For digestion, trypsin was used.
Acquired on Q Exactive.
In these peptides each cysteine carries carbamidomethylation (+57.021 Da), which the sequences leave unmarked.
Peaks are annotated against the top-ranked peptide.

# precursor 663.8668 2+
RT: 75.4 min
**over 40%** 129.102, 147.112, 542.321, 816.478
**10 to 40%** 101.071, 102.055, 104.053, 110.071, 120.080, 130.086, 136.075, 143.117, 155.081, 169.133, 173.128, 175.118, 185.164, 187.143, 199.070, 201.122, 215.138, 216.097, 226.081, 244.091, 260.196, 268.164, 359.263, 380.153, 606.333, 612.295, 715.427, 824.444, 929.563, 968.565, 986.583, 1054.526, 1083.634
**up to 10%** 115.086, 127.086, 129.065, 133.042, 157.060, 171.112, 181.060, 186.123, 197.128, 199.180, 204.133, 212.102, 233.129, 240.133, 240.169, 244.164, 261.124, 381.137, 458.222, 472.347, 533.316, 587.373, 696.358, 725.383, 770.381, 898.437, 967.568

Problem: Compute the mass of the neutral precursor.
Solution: M = (m/z − 1.00728) × 2 = 1325.719 Da.

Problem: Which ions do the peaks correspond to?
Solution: 101.071 (Imm-Q), 102.055 (a1), 127.086 (int(PG-28)), 129.102 (y1-18), 130.086 (y1-17), 143.117 (int(GL-28)), 147.112 (y1), 155.081 (int(PG)), 171.112 (int(GL)), 187.143 (int(LT-28)), 197.128 (int(LT-18)), 212.102 (int(NP)), 215.138 (int(LT)), 216.097 (a2), 226.081 (b2-18), 244.091 (b2), 260.196 (y2), 268.164 (int(PGL)), 359.263 (y3), 380.153 (b4-18), 381.137 (b4-17), 458.222 (int(LTQD)), 472.347 (y4), 533.316 (y10-18^2), 542.321 (y10^2), 587.373 (y5), 612.295 (b6), 715.427 (y6), 816.478 (y7), 929.563 (y8), 968.565 (y9-18), 986.583 (y9), 1083.634 (y10)

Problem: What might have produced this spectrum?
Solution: {"ENPGLTQDIVIK": 0.99}

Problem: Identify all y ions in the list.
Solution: y1, y2, y3, y4, y5, y6, y7, y8, y9 and y10.

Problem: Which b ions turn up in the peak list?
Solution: b2 and b6.

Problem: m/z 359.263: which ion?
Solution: The signal at m/z 359.263 is annotated y3: the last 3 residues (VIK), charge 1+.